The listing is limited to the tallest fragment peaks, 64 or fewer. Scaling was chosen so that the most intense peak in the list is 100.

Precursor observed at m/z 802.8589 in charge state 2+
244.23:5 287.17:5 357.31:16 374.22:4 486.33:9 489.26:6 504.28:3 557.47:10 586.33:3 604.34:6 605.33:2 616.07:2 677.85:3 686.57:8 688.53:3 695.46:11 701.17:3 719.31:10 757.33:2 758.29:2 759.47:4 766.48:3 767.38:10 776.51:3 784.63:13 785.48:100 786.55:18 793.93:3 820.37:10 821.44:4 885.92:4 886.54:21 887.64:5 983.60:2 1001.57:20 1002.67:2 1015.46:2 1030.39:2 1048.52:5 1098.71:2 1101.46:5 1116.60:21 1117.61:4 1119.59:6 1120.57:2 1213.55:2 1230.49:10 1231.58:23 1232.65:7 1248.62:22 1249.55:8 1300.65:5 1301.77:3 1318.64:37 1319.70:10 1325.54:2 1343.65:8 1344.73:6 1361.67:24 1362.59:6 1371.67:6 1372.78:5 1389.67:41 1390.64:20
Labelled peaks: {"y2+": 244.23, "b3+": 287.17, "y3+": 357.31, "b4+": 374.22, "y4+": 486.33, "b5+": 489.26, "y5+": 557.47, "b6-H2O+": 586.33, "b6+": 604.34, "b6+ M+1": 605.33, "y6+": 688.53, "y13++": 695.46, "b7+": 719.31, "y14++": 759.47, "y7-H2O+": 767.38, "y7+": 785.48, "y7+ M+1": 786.55, "p-H2O++": 793.93, "b8+": 820.37, "b8+ M+1": 821.44, "y8+": 886.54, "y8+ M+1": 887.64, "y9-H2O+": 983.60, "y9+": 1001.57, "y9+ M+1": 1002.67, "b10-H2O+": 1030.39, "b10+": 1048.52, "y10-H2O+": 1098.71, "b11-H2O+": 1101.46, "y10+": 1116.60, "y10+ M+1": 1117.61, "b11+": 1119.59, "b11+ M+1": 1120.57, "y11-H2O+": 1213.55, "b12-H2O+": 1230.49, "y11+": 1231.58, "y11+ M+1": 1232.65, "b12+": 1248.62, "b12+ M+1": 1249.55, "y12-H2O+": 1300.65, "y12-H2O+ M+1": 1301.77, "y12+": 1318.64, "y12+ M+1": 1319.70, "b13-H2O+": 1343.65, "b13+": 1361.67, "b13+ M+1": 1362.59, "y13-H2O+": 1371.67, "y13-H2O+ M+1": 1372.78, "y13+": 1389.67, "y13+ M+1": 1390.64}
Interpretation: SQASDDDTPMAELPK, 0.99
Modified residues: none
Elemental formula: C65H105N17O28S
Explained intensity: 91%
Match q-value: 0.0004
Protein match: Ig-like domain (Group 3) (SAMN02745229_03264, A0A1M6C3D4)
Residues: 971-985
Precursor neutral mass: 1603.703 Da
Stretches of unproven order: P14-K15

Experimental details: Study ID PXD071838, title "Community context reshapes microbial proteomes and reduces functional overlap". The proteins had been digested by trypsin. Fragmentation mode: CID. Fragment tolerance: 0.5 m/z.